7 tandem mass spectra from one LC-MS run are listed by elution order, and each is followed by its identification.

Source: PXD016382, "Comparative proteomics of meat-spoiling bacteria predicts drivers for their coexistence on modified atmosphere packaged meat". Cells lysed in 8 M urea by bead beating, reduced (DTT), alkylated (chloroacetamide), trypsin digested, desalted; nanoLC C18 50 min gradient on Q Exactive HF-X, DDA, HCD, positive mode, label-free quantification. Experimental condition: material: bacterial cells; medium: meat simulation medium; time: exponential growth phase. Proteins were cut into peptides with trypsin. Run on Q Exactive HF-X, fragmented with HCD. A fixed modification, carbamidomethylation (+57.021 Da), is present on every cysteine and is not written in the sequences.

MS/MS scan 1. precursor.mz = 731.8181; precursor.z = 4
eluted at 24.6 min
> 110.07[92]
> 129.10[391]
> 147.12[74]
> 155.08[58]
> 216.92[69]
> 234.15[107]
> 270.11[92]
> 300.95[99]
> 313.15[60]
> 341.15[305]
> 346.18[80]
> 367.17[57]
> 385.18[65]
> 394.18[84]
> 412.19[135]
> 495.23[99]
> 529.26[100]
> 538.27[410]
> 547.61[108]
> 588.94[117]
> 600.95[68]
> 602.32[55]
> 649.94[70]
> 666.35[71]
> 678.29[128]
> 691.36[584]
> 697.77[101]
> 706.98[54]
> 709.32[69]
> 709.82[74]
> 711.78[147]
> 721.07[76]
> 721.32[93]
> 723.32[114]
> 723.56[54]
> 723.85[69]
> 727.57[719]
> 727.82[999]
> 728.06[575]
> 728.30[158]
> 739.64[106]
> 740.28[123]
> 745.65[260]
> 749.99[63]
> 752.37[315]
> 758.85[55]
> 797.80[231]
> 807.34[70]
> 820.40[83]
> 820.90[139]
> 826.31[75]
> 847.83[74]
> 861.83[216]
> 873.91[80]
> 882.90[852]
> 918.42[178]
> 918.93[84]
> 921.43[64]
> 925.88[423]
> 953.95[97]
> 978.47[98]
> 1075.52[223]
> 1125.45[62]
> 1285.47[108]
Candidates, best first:
* YNREDECGTCHGNGAKPGTEPVTCSK | high, 90%
Observed mass: 2923.243 Da; Stretches of unproven order: Y1-D5, C7-T9, G14-A15, G18-T19, P21-V22
Identified fragments: prec-NH3 4+ isotope = 727.82 | prec-NH3 4+ = 727.57 | y6 = 691.36 | prec-NH3 4+ 2nd isotope = 728.06 | y10 2+ = 538.27 | y1-H2O = 129.10 | y10 = 1075.52 | b11 2+ = 711.78 | b5 = 678.29 | b12 2+ = 740.28 | b10 = 1285.47 | y2 = 234.15 | y10-H2O 2+ = 529.26 | y4 = 495.23 | y9 = 978.47 | immonium H = 110.07 | y3 = 394.18 | y7 = 820.40 | y6 2+ = 346.18 | y1 = 147.12 | y13 2+ = 666.35 | b6 = 807.34 | internal PGTE = 385.18 | b9 = 1125.45 | y11 2+ = 602.32

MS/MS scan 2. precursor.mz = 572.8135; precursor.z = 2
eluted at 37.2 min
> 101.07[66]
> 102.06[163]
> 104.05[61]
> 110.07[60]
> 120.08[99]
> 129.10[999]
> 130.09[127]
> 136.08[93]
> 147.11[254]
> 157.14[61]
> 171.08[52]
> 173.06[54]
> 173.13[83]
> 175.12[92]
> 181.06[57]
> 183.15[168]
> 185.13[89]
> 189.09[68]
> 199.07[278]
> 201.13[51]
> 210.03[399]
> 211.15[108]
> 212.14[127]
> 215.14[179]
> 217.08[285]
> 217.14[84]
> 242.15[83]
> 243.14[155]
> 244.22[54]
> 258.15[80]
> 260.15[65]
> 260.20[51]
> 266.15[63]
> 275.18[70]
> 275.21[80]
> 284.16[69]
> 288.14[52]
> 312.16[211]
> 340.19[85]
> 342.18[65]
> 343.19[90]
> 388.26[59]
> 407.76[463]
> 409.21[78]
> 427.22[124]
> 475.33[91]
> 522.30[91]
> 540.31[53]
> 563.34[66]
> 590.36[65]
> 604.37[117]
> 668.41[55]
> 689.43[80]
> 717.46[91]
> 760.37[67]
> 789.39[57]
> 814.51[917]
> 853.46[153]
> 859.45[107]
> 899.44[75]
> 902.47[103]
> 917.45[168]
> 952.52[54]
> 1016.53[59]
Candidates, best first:
* KVFVTM[+15.9949]FEK | high, 90%
Observed mass: 1143.612 Da; Stretches of unproven order: F3-E8
Identified fragments: y1 = 147.11 | y7 = 917.45 | y1-NH3 = 130.09 | b2-NH3 = 211.15 | immonium F = 120.08 | y2-H2O = 258.15 | y7-H2O = 899.44 | immonium M = 104.05 | y8 = 1016.53

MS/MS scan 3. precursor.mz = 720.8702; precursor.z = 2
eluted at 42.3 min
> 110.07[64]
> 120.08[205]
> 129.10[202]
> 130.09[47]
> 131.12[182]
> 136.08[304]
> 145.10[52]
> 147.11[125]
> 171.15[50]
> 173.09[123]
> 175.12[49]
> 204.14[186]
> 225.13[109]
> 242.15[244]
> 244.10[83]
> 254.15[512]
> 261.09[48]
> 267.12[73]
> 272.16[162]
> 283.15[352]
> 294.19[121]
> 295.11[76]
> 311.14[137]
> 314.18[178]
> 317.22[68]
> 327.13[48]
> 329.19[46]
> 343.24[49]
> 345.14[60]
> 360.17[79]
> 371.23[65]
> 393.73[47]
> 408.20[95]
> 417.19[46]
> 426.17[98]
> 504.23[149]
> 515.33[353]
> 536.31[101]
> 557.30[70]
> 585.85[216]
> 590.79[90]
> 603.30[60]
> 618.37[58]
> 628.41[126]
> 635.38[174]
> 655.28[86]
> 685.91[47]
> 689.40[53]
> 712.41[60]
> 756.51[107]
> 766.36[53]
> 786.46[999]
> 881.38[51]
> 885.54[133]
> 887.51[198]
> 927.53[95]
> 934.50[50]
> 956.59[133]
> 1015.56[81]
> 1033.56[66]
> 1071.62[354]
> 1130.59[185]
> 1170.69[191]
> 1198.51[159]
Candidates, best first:
* YFDQTPAGSIVSR | very high, 99%
Observed mass: 1439.726 Da; Stretches of unproven order: Y1-F2, G8-S12
Identified fragments: y8 = 786.46 | a2 = 283.15 | immonium Y = 136.08 | immonium F = 120.08 | y9 = 887.51 | y11 = 1130.59 | b2 = 311.14 | b3 = 426.17 | b5 = 655.28 | y10 = 1015.56 | internal DQT = 345.14 | y6 = 618.37 | y7 = 689.40 | y1 = 175.12 | internal DQT-H2O = 327.13 | y8 2+ = 393.73 | internal AGSI = 329.19
Probably co-isolated: ATVVDAEKLPTLGK [z=2] - y1 = 147.11 | b2 = 173.09 | y2 = 204.14 | b3 = 272.16 | y3 = 317.22 | b4 = 371.23 | y5 = 515.33 | b6 = 557.30 | y6 = 628.41 | y7 = 756.51 | b9 = 927.53 | y9 = 956.59 | y10 = 1071.62 | y11 = 1170.69

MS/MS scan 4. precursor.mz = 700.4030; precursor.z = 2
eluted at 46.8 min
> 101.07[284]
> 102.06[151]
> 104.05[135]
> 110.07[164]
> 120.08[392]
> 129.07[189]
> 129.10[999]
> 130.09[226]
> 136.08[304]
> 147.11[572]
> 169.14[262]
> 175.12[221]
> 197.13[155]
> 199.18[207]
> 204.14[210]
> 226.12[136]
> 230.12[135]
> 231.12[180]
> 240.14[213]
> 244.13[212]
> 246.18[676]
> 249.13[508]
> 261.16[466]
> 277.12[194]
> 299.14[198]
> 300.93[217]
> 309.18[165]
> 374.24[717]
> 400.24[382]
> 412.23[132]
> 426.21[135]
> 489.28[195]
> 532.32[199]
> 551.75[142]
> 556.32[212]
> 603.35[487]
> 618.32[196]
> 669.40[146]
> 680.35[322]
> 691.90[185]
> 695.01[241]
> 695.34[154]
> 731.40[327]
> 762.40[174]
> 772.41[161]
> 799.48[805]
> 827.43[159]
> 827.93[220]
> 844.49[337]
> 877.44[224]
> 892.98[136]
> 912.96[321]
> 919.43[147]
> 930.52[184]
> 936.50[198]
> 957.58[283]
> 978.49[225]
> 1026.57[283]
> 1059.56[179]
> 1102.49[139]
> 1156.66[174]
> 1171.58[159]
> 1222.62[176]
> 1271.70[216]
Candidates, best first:
* KDAQLLLEDIGGK | very high, 99%
Observed mass: 1398.791 Da; Stretches of unproven order: A3-Q4
Identified fragments: y1-H2O = 129.10 | y4 = 374.24 | y1 = 147.11 | y3 = 261.16 | y8 = 844.49 | y7 = 731.40 | immonium Q = 101.07 | y9 = 957.58 | b9 = 1026.57 | y1-NH3 = 130.09 | y12 = 1271.70 | b5 = 556.32 | b2 = 244.13 | y2 = 204.14 | y6 = 618.32 | y5 = 489.28 | prec-NH3 2+ = 691.90 | y11 = 1156.66 | immonium E = 102.06 | b6 = 669.40 | b2-H2O = 226.12 | b4-NH3 = 426.21
Probably co-isolated: GATSLQAIHYEMPVASAQVK [z=3] - b2 = 129.07 | b3 = 230.12 | y2 = 246.18 | y5 = 532.32 | y6 = 603.35 | y8 = 799.48 | y9 = 930.52 | y10 = 1059.56 | b11 = 1171.58 | y11 = 1222.62

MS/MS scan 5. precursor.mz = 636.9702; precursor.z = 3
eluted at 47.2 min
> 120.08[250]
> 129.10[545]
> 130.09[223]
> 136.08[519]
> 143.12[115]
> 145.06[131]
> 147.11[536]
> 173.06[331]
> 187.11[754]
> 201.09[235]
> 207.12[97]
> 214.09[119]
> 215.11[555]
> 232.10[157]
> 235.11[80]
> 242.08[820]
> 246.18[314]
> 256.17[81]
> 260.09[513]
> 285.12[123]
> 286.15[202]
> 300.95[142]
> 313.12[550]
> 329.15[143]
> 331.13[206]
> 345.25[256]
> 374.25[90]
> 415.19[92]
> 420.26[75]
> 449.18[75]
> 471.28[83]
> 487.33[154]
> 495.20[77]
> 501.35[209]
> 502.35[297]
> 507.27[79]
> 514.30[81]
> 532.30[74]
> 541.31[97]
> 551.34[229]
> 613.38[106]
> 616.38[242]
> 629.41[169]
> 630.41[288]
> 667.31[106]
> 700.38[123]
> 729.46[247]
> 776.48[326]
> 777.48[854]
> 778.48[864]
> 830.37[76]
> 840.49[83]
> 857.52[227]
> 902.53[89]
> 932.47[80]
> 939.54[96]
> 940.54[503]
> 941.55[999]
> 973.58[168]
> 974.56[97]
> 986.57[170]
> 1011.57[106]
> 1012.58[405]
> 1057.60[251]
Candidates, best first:
* HAGLQCYFTMDAGPNVK | high, 90%
Observed mass: 1907.889 Da; Stretches of unproven order: H1-Q5, T9-M10, D11-A12, G13-N15
Identified fragments: y1-H2O = 129.10 | y1 = 147.11 | immonium Y = 136.08 | y2 = 246.18 | immonium F = 120.08 | y1-NH3 = 130.09 | y7 = 700.38 | b6 = 667.31 | y5 = 514.30 | y9 = 932.47 | b5 = 507.27 | b7 = 830.37

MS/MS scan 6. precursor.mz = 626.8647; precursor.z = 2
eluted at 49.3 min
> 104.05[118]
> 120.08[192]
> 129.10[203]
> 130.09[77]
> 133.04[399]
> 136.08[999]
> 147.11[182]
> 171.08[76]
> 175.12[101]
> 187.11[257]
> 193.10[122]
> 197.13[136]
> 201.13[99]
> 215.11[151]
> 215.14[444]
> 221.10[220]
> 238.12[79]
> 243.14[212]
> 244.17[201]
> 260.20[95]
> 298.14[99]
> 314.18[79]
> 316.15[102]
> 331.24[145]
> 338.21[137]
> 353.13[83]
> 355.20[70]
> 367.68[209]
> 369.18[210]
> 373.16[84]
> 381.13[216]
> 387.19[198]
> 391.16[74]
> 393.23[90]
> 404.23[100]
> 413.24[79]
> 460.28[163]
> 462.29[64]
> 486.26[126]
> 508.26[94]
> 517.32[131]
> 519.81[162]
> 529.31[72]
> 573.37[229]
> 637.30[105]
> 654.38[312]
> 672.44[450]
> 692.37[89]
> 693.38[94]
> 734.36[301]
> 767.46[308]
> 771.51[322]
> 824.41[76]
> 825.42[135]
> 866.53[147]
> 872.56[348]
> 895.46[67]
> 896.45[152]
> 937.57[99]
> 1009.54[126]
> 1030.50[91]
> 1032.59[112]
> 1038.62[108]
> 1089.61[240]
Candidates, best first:
* DVTAVIHLAASR | very high, 99%
Observed mass: 1251.715 Da; Stretches of unproven order: D1-V2, A9-S11
Identified fragments: y6 = 654.38 | y7 = 767.46 | a2 = 187.11 | b4-H2O = 369.18 | b4 = 387.19 | y9-H2O 2+ = 460.28 | y10 2+ = 519.81 | b2 = 215.11 | y8 = 866.53 | y5 = 517.32 | b5 = 486.26 | y10 = 1038.62 | b3 = 316.15 | y1 = 175.12 | y4 = 404.23 | b3-H2O = 298.14 | y9 = 937.57 | internal HLAA = 393.23
Probably co-isolated: YGCTVVIEALK [z=2] - y1 = 147.11 | b2 = 221.10 | y2 = 260.20 | y3 = 331.24 | b3 = 381.13 | y5 = 573.37 | y6 = 672.44 | y7 = 771.51 | y8 = 872.56 | y9 = 1032.59 | y10 = 1089.61

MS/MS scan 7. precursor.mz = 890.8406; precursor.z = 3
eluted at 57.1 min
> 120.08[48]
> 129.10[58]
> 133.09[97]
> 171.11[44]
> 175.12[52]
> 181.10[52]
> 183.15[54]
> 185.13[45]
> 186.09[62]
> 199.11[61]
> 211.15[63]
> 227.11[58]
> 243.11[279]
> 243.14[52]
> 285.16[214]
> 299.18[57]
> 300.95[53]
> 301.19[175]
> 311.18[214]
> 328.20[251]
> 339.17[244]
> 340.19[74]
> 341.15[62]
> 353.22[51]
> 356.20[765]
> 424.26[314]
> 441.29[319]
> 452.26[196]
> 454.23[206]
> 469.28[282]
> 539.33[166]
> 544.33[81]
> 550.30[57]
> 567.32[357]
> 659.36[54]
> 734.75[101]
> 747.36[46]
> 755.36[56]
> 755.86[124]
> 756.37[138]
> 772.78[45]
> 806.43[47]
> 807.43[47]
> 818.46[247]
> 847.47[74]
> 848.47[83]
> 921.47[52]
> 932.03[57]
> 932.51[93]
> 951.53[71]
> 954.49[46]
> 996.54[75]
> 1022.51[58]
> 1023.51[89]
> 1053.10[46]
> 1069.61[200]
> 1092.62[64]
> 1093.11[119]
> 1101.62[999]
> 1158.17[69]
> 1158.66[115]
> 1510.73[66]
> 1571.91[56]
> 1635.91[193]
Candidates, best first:
* IGNALPLENIPVGTVIHNIEM[+15.9949]KPGK | high, 90%
Observed mass: 2669.500 Da; Stretches of unproven order: I1-G2, N9-I10, P11-N18, I19-K22, P23-K25
Identified fragments: y20 2+ = 1101.62 | b4 = 356.20 | internal PLENI = 567.32 | a5 = 441.29 | internal NIPV = 424.26 | b5 = 469.28 | internal GNA = 243.11 | a4 = 328.20 | y7 = 818.46 | b4-NH3 = 339.17 | b3 = 285.16 | internal PLEN = 454.23 | b5-NH3 = 452.26 | y15 = 1635.91 | y3 = 301.19 | y20-NH3 2+ = 1093.11 | y18 2+ = 996.54 | internal PLE = 340.19 | y21 2+ = 1158.17 | y20-H2O 2+ = 1092.62 | y1-H2O = 129.10 | internal NAL = 299.18 | y17 2+ = 932.03 | y15-CH4SO = 1571.91 | y19 2+ = 1053.10 | b2 = 171.11